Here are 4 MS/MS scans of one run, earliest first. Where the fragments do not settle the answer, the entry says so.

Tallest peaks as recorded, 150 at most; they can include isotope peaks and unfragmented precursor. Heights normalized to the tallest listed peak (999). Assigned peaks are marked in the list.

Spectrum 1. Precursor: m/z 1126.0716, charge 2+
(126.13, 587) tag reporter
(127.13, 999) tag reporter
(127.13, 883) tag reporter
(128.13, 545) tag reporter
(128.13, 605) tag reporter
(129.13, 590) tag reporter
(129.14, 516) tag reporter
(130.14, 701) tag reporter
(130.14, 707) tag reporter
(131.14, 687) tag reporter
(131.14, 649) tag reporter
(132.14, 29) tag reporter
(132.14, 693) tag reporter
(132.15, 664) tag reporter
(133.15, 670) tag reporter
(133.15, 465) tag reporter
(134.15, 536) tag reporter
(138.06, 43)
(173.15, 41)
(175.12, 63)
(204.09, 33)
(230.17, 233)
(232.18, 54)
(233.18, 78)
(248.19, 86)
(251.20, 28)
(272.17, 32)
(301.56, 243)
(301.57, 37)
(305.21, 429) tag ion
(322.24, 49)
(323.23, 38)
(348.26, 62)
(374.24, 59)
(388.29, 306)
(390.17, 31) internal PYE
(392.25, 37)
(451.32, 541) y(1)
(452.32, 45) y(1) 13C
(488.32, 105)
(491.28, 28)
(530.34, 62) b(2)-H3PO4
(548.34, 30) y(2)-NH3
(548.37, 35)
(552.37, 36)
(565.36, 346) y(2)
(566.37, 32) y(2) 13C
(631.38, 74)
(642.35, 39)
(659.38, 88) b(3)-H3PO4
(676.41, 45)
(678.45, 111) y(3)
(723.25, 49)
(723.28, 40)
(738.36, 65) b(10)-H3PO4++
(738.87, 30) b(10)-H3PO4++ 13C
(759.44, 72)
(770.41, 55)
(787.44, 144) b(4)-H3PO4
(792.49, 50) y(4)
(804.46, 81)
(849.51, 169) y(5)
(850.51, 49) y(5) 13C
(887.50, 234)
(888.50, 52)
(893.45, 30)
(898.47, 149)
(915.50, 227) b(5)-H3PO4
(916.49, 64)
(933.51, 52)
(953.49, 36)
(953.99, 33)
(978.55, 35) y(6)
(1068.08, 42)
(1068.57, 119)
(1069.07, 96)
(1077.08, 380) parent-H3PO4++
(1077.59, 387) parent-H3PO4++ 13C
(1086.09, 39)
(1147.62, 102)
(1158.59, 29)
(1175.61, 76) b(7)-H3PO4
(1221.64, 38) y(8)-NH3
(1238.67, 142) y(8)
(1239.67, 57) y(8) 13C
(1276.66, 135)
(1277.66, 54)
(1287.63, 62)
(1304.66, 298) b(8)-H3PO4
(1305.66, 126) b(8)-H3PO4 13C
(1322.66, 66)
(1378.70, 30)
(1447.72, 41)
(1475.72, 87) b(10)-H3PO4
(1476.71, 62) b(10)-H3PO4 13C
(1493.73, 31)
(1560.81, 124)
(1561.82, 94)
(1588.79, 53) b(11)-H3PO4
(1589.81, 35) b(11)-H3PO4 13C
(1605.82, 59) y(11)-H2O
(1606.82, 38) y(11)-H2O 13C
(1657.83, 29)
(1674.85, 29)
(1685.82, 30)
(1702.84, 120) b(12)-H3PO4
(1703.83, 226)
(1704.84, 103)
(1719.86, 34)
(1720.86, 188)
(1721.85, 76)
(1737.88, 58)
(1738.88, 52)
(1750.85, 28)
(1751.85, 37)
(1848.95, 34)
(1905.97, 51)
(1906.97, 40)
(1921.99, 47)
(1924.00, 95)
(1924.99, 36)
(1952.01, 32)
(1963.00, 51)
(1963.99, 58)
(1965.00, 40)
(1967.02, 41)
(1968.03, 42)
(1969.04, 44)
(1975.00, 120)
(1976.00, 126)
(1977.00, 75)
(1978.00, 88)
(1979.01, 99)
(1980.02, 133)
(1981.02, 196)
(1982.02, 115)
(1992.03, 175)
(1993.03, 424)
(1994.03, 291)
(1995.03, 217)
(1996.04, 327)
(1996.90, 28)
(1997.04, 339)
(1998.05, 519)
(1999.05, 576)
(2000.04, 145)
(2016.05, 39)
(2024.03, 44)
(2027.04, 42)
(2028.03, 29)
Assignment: [+304.2071]-S[+79.9663]REQQPYEGNINK[+304.2071] (prob. 99%)
Precursor mass error: -0.2 ppm; Intensity explained: 61%; Neutral mass: 2250.129 Da

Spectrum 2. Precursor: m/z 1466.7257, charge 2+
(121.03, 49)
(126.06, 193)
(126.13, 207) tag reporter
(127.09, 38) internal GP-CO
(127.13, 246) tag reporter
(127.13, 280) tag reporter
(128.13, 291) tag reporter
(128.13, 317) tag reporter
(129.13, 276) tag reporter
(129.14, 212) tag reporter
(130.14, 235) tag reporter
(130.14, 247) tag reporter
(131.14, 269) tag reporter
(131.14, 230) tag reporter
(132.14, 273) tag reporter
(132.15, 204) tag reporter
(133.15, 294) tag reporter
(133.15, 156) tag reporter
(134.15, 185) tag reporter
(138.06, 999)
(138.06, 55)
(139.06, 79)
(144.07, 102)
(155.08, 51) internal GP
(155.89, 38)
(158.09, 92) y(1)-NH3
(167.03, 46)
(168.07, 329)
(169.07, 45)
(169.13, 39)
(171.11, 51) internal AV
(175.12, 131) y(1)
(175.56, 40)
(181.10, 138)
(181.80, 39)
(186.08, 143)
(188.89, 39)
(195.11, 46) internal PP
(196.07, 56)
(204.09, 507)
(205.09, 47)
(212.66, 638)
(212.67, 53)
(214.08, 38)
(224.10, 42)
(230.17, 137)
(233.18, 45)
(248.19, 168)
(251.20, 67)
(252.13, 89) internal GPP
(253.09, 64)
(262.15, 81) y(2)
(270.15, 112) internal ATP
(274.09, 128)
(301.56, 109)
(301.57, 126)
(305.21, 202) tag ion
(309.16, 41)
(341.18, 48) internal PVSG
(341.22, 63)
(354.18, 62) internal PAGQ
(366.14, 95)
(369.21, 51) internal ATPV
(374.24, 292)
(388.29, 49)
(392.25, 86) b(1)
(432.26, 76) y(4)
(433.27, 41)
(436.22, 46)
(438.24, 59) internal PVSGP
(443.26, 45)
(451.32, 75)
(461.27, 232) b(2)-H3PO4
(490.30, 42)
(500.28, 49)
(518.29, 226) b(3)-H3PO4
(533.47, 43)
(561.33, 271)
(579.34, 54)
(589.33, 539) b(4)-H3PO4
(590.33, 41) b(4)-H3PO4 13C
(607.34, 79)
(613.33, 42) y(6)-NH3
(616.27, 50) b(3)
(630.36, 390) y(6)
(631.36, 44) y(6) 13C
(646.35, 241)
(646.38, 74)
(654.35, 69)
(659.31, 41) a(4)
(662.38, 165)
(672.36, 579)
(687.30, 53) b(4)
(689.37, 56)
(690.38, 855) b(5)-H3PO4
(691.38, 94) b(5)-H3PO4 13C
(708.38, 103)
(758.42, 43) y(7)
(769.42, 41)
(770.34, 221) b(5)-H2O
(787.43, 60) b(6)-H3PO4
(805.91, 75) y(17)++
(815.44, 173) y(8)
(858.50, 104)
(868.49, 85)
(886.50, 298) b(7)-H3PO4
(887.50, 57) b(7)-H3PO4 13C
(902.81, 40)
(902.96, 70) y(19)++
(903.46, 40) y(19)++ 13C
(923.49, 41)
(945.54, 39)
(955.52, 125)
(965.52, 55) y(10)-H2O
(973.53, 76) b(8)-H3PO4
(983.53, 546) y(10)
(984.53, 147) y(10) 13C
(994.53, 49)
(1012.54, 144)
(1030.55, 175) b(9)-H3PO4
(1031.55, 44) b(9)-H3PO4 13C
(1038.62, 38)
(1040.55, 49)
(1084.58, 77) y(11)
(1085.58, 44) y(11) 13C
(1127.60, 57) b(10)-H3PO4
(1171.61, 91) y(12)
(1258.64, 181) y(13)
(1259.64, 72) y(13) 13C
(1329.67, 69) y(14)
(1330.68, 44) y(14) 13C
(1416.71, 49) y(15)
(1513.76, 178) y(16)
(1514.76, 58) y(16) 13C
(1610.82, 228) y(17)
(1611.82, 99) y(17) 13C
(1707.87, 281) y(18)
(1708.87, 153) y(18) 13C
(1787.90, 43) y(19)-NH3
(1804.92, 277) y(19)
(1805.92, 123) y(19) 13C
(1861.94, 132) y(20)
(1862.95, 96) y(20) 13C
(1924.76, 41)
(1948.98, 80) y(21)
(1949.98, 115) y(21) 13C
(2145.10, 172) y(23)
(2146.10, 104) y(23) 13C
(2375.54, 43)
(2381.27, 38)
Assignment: [+304.2071]-SS[+79.9663]GATPVSGPPPPSASSTPAGQPTAVSR (prob. 90%); [+304.2071]-S[+79.9663]SGATPVSGPPPPSASSTPAGQPTAVSR (prob. 10%)
Positional isomers that this scan does not fully resolve.
Precursor mass error: +2.3 ppm; Intensity explained: 61%; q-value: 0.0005; Neutral mass: 2931.437 Da

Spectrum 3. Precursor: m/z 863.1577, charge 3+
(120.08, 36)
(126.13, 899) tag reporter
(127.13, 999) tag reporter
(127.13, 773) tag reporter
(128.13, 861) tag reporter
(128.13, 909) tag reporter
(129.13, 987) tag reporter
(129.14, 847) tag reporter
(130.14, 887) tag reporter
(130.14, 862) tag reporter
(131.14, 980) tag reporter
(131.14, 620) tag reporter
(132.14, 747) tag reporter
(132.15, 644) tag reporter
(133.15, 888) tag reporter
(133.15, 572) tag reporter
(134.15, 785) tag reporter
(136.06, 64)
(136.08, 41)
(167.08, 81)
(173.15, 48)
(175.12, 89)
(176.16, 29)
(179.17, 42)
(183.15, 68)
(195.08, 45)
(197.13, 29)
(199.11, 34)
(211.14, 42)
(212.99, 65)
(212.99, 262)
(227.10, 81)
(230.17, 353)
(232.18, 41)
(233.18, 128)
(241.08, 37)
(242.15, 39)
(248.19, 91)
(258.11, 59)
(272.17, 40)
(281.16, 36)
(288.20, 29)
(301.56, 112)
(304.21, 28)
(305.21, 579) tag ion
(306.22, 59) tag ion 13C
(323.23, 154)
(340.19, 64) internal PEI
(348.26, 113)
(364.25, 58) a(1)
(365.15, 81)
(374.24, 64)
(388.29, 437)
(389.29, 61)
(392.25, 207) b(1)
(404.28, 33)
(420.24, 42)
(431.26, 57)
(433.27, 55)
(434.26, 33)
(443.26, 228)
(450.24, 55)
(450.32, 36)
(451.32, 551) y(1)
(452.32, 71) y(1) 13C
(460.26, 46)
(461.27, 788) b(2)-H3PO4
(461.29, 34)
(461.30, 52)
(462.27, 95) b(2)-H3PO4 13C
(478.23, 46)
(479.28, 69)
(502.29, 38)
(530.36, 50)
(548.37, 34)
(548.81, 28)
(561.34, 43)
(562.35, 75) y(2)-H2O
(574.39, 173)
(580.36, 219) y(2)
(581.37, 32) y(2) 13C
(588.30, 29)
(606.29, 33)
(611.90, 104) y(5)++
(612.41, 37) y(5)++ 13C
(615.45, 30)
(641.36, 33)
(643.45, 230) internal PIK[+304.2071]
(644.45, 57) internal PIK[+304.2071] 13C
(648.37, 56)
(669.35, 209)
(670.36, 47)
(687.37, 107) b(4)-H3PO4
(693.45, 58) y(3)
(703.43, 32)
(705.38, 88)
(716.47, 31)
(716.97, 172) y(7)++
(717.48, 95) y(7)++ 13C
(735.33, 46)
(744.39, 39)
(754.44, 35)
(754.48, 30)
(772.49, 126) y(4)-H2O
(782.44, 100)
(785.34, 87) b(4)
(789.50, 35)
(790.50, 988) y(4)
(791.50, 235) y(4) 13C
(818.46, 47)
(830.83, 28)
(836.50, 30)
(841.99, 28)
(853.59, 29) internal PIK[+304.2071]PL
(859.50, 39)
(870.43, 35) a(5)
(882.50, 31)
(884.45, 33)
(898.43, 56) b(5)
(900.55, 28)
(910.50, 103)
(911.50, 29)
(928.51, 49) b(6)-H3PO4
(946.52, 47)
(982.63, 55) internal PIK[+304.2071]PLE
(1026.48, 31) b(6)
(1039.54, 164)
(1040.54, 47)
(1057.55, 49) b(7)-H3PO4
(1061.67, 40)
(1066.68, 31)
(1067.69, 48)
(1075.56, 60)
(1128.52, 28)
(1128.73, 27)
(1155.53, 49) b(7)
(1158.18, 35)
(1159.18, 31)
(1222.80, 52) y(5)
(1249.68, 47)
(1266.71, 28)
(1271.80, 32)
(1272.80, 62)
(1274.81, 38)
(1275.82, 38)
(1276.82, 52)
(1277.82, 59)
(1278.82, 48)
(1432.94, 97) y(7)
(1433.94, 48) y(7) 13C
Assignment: [+304.2071]-SS[+79.9663]PEIQEPIK[+304.2071]PLEK[+304.2071] (prob. 99%)
Precursor mass error: +0.8 ppm; Intensity explained: 75%; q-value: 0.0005; Neutral mass: 2586.451 Da

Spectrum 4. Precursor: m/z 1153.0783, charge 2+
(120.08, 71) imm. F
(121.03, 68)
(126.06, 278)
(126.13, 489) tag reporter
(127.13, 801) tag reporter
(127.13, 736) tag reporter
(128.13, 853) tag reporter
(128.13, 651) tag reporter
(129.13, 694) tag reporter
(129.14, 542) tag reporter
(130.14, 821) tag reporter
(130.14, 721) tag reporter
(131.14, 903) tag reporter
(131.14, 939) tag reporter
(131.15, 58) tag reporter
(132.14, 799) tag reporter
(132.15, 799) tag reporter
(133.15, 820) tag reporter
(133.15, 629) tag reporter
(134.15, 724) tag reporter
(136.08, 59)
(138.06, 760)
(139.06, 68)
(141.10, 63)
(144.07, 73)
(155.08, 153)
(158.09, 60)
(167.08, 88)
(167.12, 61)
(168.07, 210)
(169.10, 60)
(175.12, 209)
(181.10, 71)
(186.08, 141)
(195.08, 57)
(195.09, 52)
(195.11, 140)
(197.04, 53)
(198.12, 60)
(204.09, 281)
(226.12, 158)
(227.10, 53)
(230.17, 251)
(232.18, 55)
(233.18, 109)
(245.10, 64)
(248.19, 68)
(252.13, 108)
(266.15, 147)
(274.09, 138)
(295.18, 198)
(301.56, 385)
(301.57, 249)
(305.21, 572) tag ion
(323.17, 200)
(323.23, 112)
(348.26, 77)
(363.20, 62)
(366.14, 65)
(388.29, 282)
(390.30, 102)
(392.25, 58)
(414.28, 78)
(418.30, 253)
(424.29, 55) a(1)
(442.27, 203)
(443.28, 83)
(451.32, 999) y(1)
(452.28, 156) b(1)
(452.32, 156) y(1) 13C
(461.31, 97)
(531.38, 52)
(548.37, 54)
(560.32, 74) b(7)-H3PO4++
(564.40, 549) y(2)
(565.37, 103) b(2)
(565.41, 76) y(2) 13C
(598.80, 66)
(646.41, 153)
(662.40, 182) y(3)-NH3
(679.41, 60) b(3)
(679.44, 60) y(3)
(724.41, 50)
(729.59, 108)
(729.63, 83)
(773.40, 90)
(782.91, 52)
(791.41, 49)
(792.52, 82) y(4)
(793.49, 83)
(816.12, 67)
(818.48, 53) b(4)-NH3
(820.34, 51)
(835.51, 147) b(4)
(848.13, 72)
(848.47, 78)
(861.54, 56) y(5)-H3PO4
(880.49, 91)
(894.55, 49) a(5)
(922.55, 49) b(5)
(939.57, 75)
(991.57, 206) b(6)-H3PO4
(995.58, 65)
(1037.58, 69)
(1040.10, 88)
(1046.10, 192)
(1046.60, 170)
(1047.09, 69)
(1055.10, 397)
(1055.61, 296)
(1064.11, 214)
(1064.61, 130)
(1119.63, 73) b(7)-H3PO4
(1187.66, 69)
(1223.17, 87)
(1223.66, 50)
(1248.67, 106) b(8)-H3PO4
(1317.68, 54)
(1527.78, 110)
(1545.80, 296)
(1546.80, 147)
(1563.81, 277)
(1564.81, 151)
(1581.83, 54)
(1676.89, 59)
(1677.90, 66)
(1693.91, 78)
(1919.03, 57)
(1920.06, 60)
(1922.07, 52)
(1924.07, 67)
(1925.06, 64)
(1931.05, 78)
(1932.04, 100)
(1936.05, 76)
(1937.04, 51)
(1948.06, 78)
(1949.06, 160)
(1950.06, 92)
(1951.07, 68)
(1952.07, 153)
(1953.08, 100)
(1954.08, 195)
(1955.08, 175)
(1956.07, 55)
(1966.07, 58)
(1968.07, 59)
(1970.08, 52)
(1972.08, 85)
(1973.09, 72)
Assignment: [+304.2071]-FLNRSS[+79.9663]QES[+79.9663]LDIK[+304.2071] (prob. 70%); [+304.2071]-FLNRS[+79.9663]SQES[+79.9663]LDIK[+304.2071] (prob. 30%)
Positional isomers that this scan does not fully resolve.
Neutral mass: 2304.142 Da

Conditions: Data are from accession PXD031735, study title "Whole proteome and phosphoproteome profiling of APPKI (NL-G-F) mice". The sample was taken from Mus musculus. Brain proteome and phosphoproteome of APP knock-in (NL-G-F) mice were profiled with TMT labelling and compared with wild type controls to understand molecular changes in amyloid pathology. Brains lysed, digested, labeled with 16 TMT tags and pooled; basic pH RP fractionation, 95% phosphopeptide enrichment and 5% whole proteome; nano-LC 2.5 h (proteome) or 4 h (phospho) gradient on Q Exactive HF. Experimental condition: material: brain. The enzyme used for digestion was trypsin. The mass spectrometer used was Q Exactive HF, with HCD as the fragmentation method.